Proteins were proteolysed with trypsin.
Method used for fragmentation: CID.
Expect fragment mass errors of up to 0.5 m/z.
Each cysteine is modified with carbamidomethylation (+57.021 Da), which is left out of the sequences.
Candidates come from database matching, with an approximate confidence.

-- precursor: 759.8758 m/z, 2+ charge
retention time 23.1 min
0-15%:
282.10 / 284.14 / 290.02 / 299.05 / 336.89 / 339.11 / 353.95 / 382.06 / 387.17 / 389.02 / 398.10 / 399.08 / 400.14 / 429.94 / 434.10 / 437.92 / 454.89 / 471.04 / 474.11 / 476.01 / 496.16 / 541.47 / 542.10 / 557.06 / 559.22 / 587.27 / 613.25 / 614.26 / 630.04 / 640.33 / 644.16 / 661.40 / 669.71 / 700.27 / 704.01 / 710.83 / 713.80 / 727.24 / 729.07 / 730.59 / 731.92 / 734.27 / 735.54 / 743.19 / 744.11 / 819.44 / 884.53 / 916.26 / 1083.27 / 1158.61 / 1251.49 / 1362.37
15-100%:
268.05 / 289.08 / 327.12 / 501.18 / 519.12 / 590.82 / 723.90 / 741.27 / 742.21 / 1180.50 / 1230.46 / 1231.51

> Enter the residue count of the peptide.
The peptide is 15 residues long.

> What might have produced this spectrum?
(-17.03)-QRAPPASQPAQDGGR (near certain)

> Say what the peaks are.
mz,ion
268.05,b2
289.08,y3
339.11,b3
387.17,y4-NH3
542.10,y11²⁺
587.27,b6-NH3
590.82,y12²⁺
700.27,y7
819.44,b8
916.26,b9
1180.50,y12
1230.46,b12
1231.51,b12 M+1
1251.49,y13

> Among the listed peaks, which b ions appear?
b2, b3, b8, b9 and b12.

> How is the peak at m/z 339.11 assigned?
Ion b3 is the peak at m/z 339.11: the first 3 residues (QRA), charge 1+.